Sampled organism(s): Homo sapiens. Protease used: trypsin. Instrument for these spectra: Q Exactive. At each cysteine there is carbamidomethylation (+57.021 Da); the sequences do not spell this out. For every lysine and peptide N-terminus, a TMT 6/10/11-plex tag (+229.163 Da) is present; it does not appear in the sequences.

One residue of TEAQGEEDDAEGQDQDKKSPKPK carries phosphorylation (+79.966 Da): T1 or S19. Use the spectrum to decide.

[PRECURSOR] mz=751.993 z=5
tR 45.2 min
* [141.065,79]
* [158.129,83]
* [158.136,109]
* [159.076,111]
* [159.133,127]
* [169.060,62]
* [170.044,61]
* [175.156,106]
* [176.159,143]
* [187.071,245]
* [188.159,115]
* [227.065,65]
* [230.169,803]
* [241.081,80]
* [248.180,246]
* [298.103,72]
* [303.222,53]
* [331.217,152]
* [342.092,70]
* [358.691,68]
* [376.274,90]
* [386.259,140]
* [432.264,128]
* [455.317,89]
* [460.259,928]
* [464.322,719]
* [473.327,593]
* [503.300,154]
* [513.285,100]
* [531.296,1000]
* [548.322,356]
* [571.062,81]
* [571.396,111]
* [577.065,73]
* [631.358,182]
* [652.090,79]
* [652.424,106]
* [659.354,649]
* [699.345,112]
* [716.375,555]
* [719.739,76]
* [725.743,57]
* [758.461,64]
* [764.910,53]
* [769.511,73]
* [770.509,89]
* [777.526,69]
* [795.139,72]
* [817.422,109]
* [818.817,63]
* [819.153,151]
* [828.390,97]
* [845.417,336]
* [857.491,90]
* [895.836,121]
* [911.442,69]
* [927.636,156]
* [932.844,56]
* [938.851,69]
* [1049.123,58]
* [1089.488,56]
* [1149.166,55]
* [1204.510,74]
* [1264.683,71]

The modified site is S19, giving TEAQGEEDDAEGQDQDKKS(ph)PKPK. S19, not T1, is consistent with b2 at 460.259, b3 at 531.296 and b4 at 659.354.

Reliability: 99%
Interpreted peaks: 376.274 -> y1 +K, 473.327 -> y2 +P, 927.636 -> y4 +PK, 464.322 -> y4^2, 331.217 -> b1 +T, 460.259 -> b2 +E, 531.296 -> b3 +A, 659.354 -> b4 +Q, 716.375 -> b5 +G, 845.417 -> b6 +E, 1089.488 -> b8 +ED, 1204.510 -> b9 +D, 455.317 -> y2-H2O, 513.285 -> b3-H2O, 699.345 -> b5-NH3, 828.390 -> b6-NH3, 303.222 -> a1, 432.264 -> a2, 503.300 -> a3, 631.358 -> a4, 817.422 -> a6, 159.076 -> internal GE-CO, 169.060 -> internal GE-H2O, 187.071 -> internal GE, 230.169 -> cleaved tag